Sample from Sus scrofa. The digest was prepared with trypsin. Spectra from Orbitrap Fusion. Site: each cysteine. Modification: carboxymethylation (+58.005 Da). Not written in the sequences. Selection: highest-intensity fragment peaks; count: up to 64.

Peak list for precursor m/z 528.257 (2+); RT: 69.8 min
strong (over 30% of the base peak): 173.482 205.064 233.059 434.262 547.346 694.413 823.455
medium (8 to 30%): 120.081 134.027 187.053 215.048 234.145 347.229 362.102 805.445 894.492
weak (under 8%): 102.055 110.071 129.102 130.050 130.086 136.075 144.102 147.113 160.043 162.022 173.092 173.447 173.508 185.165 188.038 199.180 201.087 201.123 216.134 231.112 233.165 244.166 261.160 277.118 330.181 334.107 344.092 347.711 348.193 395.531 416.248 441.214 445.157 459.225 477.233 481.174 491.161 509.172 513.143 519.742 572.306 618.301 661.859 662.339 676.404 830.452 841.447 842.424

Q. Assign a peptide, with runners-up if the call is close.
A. CAEFLSLSK
Assignment confidence: 0.99

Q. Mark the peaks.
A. 147.113 y1+, 234.145 y2+, 347.229 y3+, 434.262 y4+, 547.346 y5+, 694.413 y6+, 347.711 y6++, 823.455 y7+, 894.492 y8+, 233.059 b2+, 362.102 b3+, 509.172 b4+, 129.102 y1-H2O+, 130.086 y1-NH3+, 216.134 y2-H2O+, 416.248 y4-H2O+, 676.404 y6-H2O+, 805.445 y7-H2O+, 215.048 b2-H2O+, 344.092 b3-H2O+, 491.161 b4-H2O+, 134.027 a1+, 205.064 a2+, 334.107 a3+, 481.174 a4+, 519.742 parent-NH3++, 173.092 int AE-CO, 201.087 int AE, 201.123 int LS, 233.165 int FL-CO, 261.160 int FL, 277.118 int EF, 330.181 int FLS-H2O, 348.193 int FLS, 477.233 int EFLS, 102.055 immonium E, 120.081 immonium F

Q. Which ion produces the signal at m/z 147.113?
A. That's y1+ at m/z 147.113, in other words the last residue (K), charge 1+.